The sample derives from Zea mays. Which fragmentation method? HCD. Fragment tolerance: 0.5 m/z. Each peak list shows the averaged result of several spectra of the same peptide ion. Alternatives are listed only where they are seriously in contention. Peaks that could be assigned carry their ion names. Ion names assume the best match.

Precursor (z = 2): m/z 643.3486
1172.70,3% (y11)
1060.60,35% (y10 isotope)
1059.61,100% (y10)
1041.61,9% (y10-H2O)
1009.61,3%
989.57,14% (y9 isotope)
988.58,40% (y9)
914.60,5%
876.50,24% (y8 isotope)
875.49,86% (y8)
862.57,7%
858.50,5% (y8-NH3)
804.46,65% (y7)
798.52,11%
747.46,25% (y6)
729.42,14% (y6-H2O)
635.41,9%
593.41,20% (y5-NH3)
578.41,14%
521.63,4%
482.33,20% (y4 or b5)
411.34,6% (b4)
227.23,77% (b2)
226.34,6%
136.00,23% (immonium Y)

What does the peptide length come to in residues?
12 residues.

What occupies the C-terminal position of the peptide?
Residue: lysine (K).

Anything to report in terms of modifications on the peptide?
None to report.

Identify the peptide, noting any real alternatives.
LIALAGHQGYDK (confident)

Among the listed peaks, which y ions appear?
y6, y7, y8, y9, y10 and y11.

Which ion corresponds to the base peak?
m/z 1059.61 is y10: the last 10 residues (ALAGHQGYDK), charge 1+.